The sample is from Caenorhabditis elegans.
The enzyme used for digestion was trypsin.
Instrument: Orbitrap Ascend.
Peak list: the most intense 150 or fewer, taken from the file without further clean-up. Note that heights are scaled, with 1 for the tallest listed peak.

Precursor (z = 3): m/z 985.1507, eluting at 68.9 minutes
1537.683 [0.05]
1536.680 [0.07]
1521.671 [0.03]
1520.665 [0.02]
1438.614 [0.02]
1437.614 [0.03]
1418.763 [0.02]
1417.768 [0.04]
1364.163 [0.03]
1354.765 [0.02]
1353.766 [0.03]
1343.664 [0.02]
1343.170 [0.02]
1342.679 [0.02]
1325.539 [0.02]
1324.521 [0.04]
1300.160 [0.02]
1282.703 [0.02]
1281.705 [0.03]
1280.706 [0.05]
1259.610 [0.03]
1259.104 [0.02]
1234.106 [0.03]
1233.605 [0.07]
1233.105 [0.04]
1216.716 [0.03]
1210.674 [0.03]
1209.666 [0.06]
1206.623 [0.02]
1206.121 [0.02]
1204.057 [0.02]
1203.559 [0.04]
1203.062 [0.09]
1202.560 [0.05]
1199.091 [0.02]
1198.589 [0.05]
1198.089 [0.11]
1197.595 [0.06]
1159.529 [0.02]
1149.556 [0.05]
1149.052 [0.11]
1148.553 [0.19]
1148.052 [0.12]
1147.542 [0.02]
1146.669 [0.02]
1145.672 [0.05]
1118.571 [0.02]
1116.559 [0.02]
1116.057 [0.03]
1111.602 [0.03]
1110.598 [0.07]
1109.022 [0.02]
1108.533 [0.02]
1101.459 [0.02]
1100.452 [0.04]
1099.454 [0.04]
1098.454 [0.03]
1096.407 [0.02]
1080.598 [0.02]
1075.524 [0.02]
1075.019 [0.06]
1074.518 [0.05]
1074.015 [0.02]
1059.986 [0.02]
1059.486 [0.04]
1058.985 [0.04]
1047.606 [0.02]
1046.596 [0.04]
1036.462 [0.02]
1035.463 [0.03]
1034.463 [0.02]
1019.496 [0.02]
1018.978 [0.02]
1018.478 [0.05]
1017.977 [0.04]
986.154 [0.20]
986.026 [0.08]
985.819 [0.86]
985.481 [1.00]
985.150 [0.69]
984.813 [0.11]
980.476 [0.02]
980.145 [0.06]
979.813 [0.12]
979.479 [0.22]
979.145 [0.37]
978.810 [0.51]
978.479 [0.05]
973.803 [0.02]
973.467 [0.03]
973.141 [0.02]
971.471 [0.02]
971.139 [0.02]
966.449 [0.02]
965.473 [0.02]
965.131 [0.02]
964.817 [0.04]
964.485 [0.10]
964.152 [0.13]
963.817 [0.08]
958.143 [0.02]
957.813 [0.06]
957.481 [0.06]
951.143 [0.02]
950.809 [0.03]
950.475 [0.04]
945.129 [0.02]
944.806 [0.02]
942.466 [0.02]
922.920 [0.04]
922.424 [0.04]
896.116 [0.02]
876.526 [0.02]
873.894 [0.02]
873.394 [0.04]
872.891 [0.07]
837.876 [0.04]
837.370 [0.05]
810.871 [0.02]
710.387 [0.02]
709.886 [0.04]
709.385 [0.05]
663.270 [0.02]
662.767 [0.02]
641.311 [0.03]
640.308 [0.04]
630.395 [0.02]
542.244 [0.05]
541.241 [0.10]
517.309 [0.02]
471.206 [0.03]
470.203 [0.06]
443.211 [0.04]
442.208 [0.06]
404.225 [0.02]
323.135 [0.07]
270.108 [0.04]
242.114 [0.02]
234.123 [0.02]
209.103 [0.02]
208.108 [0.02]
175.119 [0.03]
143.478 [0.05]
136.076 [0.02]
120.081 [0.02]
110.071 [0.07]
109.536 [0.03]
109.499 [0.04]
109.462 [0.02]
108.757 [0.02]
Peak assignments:
m/z 175.119: y1 +R
m/z 404.225: y3 +TQ
m/z 517.309: y4 +L
m/z 630.395: y5 +I
m/z 876.526: y7 +FV
m/z 1110.598: y9 +SM[+15.9949]
m/z 1209.666: y10 +V
m/z 1280.706: y11 +A
m/z 1417.768: y12 +H
m/z 709.385: y12++
m/z 1206.121: y21++
m/z 1342.679: y24++ +SGE
m/z 270.108: b2 +[+26.0157]-NE
m/z 1096.407: b10
m/z 1324.521: b12 +VE
m/z 662.767: b12++
m/z 1437.614: b13 +L
m/z 1536.680: b14 +V
m/z 837.370: b15++ +H
m/z 872.891: b16++ +A
m/z 922.424: b17++ +V
m/z 1046.596: y9-CH4SO
m/z 1145.672: y10-CH4SO
m/z 1353.766: y12-CH4SO
m/z 242.114: a2
m/z 963.817: p-CH4SO+++
m/z 985.150: p+++
m/z 443.211: internal VDVE
m/z 110.071: imm(H)
m/z 120.081: imm(F)
m/z 663.270: b12++ isotope
m/z 709.886: y12++ isotope
m/z 710.387: y12++ 2nd isotope
m/z 837.876: b15++ isotope
m/z 873.394: b16++ isotope
m/z 873.894: b16++ 2nd isotope
m/z 922.920: b17++ isotope
m/z 964.152: p-CH4SO+++ isotope
m/z 964.485: p-CH4SO+++ 2nd isotope
m/z 964.817: p-CH4SO+++ 3rd isotope
m/z 985.481: p+++ isotope
m/z 985.819: p+++ 2nd isotope
m/z 986.154: p+++ 3rd isotope
m/z 1047.606: y9-CH4SO isotope
m/z 1111.602: y9 isotope
m/z 1146.669: y10-CH4SO isotope
m/z 1206.623: y21++ isotope
m/z 1210.674: y10 isotope
m/z 1281.705: y11 isotope
m/z 1282.703: y11 2nd isotope
m/z 1343.170: y24++ isotope
m/z 1343.664: y24++ 2nd isotope
m/z 1354.765: y12-CH4SO isotope
m/z 1418.763: y12 isotope
m/z 1438.614: b13 isotope
m/z 1537.683: b14 isotope
Peptide call: [+26.0157]-NESGEDHSVDVELVHAVSM[+15.9949]FVILTQR
P(correct): 65%
Alternative assignments: n/a